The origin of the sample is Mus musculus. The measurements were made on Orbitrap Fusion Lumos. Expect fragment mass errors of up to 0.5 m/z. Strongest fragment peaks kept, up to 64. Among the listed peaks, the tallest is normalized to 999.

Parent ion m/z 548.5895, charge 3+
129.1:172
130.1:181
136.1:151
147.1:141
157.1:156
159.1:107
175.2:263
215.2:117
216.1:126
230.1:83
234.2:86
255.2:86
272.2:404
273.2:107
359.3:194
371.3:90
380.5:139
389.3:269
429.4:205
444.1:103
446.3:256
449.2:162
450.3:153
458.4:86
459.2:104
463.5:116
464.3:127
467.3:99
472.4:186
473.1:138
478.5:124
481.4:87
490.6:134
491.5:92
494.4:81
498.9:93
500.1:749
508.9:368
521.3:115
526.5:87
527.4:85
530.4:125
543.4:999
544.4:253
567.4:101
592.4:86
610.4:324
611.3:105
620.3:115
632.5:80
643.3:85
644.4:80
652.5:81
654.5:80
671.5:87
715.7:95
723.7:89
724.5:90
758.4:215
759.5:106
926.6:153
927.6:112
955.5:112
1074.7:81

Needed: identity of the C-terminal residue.
The residue is arginine (R).

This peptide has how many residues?
Peptide length = 16 residues.

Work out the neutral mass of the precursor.
Using (m/z − 1.00728) × 3, the mass is 1642.747 Da.

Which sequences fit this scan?
VGGAEHS[+79.9663]PASQPSLAR, 0.99

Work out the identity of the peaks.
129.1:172 [a2]
130.1:181 [none]
136.1:151 [none]
147.1:141 [none]
157.1:156 [b2]
159.1:107 [none]
175.2:263 [y1]
215.2:117 [none]
216.1:126 [none]
230.1:83 [none]
234.2:86 [none]
255.2:86 [none]
272.2:404 [y5 2+]
273.2:107 [none]
359.3:194 [y3]
371.3:90 [none]
380.5:139 [none]
389.3:269 [none]
429.4:205 [none]
444.1:103 [none]
446.3:256 [y4]
449.2:162 [none]
450.3:153 [none]
458.4:86 [none]
459.2:104 [none]
463.5:116 [none]
464.3:127 [none]
467.3:99 [none]
472.4:186 [none]
473.1:138 [none]
478.5:124 [none]
481.4:87 [none]
490.6:134 [none]
491.5:92 [none]
494.4:81 [none]
498.9:93 [none]
500.1:749 [none]
508.9:368 [none]
521.3:115 [none]
526.5:87 [none]
527.4:85 [none]
530.4:125 [none]
543.4:999 [y5]
544.4:253 [y5 isotope]
567.4:101 [none]
592.4:86 [none]
610.4:324 [none]
611.3:105 [none]
620.3:115 [b7-H3PO4]
632.5:80 [none]
643.3:85 [b13 2+]
644.4:80 [none]
652.5:81 [none]
654.5:80 [y6-NH3]
671.5:87 [y6]
715.7:95 [none]
723.7:89 [none]
724.5:90 [none]
758.4:215 [y7]
759.5:106 [y7 isotope]
926.6:153 [y9]
927.6:112 [y9 isotope]
955.5:112 [none]
1074.7:81 [none]